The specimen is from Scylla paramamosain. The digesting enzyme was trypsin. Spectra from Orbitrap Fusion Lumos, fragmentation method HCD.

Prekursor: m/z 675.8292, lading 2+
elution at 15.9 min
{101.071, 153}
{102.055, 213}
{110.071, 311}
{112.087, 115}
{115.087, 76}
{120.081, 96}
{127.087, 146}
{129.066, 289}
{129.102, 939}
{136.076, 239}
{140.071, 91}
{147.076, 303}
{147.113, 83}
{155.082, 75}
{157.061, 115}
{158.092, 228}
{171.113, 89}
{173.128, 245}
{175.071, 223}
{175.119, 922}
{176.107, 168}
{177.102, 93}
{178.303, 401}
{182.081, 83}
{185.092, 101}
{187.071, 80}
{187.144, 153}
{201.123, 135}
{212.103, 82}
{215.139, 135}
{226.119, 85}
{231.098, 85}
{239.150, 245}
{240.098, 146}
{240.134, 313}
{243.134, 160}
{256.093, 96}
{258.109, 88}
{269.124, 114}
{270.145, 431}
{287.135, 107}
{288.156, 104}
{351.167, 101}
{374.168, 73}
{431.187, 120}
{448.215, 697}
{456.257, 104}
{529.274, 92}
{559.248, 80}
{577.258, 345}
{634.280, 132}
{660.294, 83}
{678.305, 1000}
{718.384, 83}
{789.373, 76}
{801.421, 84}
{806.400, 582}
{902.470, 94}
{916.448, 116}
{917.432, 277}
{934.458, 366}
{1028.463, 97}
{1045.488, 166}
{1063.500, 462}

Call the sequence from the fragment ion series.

Taking the precursor at m/z 675.8292 with its charge of 2+, we get a neutral mass of 1349.644 Da.

Stepping through the y ions from the C-terminus, beginning from water plus a proton (19.018):
y1 175.119: +156.101 = R
y? 448.215: +273.096 = a gap that fits S + W (order open)
y? 577.258: +129.043 = E
y? 678.305: +101.047 = T
y? 806.400: +128.095 = K
y? 934.458: +128.058 = Q
y? 1063.500: +129.042 = E
From the last y ion up to MH+: 287.15 = a gap that fits M + R (order open)

b ions: N-terminus first, starting mass one proton (1.007):
b2 175.071: +174.064 = a gap that fits A + C, or S + S (order open)
b3 288.156: +113.085 = L/I

From these steps alone: (174.064 Da)LEQKTE(273.096 Da)R. Mass does not tell L from I, so L stands for either.

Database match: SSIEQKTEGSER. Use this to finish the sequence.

Gap 174.064 -> SS (174.064)
Gap 273.096 -> GSE (273.096)
The peptide's calculated mass is 1349.642 Da.

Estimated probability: 99%
Ion assignments:
101.071	Imm-Q
102.055	Imm-E
112.087	Imm-R-NH3
147.076	a2
157.061	b2-H2O
158.092	y1-NH3
173.128	int(SI-CO)
175.071	b2
175.119	y1
187.071	int(EG)
201.123	int(SI)
215.139	int(IE-CO)
231.098	int(TE)
240.098	int(EQ-H2O)
243.134	int(IE)
258.109	int(EQ)
270.145	b3-H2O
287.135	y2-NH3
288.156	b3
374.168	y3-NH3
431.187	y4-NH3
448.215	y4
559.248	y5-H2O
577.258	y5
660.294	y6-H2O
678.305	y6
789.373	y7-NH3
806.400	y7
916.448	y8-H2O
917.432	y8-NH3
934.458	y8
1045.488	y9-H2O
1063.500	y9